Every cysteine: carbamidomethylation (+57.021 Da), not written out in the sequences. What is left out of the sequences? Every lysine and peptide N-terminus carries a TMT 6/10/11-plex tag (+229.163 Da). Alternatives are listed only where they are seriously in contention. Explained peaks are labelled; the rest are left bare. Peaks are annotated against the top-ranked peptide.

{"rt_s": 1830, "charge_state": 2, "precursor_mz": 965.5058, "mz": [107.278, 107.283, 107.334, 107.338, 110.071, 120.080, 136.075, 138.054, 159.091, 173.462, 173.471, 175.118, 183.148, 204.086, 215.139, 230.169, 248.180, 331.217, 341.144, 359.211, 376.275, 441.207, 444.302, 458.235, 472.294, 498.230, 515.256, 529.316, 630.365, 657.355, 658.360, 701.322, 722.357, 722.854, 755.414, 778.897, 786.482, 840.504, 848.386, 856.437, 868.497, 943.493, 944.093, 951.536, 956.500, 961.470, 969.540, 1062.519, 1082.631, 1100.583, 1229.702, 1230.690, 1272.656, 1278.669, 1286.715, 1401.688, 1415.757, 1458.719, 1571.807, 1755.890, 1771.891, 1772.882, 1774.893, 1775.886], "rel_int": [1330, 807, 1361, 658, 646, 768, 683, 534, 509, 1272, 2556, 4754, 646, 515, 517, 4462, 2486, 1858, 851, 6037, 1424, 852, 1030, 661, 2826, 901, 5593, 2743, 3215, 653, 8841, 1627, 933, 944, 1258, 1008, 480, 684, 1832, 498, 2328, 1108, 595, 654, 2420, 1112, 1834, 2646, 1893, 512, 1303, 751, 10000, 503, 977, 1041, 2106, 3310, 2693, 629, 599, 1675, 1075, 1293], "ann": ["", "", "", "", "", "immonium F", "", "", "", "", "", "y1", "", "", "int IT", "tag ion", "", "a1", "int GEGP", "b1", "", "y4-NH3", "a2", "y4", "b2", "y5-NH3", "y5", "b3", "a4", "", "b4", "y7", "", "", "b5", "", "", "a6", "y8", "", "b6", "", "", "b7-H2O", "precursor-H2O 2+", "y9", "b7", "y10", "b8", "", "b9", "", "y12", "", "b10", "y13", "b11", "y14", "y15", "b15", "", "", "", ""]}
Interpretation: ELGEPITLFGEGPADR, confident, 99%
Modifications: only the fixed ones | Formula: C83[13C]4H137N20[15N]O28 | Precursor error: -3.9 ppm | Explained intensity: 75% | Species: Chaetomium thermophilum | Measured neutral mass: 1928.997 Da

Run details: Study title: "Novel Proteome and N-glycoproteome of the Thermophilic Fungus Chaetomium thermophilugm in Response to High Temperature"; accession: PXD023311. Origin (species): Thermochaetoides thermophila. Conditions of this sample: strain: CGMCC 3.17990; material: mycelium; medium: CCM medium; time: 3 days growth; temperature: 30, 50 and 55 °C mixed in one TMT set; fraction: 8. Proteolytic enzyme: trypsin. Spectra were recorded on Q Exactive Plus using HCD fragmentation.